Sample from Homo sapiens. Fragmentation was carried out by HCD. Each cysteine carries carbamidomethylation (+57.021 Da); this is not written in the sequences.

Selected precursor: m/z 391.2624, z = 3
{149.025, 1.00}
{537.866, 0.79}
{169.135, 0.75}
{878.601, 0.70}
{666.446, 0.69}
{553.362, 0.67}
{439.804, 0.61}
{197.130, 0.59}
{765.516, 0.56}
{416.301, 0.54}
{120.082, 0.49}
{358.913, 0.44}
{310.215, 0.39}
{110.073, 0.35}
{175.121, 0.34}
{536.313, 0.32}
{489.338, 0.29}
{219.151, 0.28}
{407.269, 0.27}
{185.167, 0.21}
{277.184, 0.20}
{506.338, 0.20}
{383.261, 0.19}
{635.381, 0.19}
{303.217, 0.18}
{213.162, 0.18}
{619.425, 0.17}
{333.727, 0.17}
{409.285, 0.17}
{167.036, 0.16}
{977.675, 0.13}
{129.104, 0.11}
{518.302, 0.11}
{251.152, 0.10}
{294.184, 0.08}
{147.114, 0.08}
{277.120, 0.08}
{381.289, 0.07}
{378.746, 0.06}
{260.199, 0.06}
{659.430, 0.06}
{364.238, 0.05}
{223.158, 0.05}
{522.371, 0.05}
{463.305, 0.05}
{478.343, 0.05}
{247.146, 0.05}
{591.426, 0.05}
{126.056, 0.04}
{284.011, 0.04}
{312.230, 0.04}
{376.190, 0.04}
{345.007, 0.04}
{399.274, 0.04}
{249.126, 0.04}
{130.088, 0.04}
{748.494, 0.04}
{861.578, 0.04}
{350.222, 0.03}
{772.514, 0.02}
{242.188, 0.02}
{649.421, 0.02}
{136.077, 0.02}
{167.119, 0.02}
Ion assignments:
ion	m/z
y1 +R	175.121
y2 +K	303.217
y3 +L	416.301
y4 +H	553.362
y4++	277.184
y5 +L	666.446
y5++	333.727
y6 +V	765.516
y6++	383.261
y7 +L	878.601
y7++	439.804
y8 +V	977.675
y8++	489.338
y9++ +P	537.866
y9+++	358.913
b3 +PPV	294.184
b4 +L	407.269
b5 +V	506.338
b6 +L	619.425
b7++ +H	378.746
y3-NH3	399.274
y5-NH3	649.421
y6-NH3	748.494
y7-NH3	861.578
a2	167.119
a5	478.343
a6	591.426
internal-PV-CO	169.135
internal-VL-CO	185.167
internal-PV	197.130
internal-VL	213.162
internal-LH-CO	223.158
internal-LK	242.188
internal-LH	251.152
internal-PVL	310.215
internal-VLV	312.230
internal-VLH	350.222
internal-LHL	364.238
internal-PVLV	409.285
internal-LVLH	463.305
internal-PVLVL	522.371
internal-PVLVLH	659.430
imm(H)	110.073
Putative peptide: PPVLVLHLKR - 0.99
Mods: none; Theoretical neutral mass: 1170.7601 Da; Precursor mass error: +4.5 ppm; Share of listed intensity explained: 76%; Bond coverage: 9 of 9; From protein: Ubiquitin carboxyl-terminal hydrolase 10 (USP10, Q14694); Protein positions: 679-688; Protein's organism: Homo sapiens; Observed mass: 1170.765 Da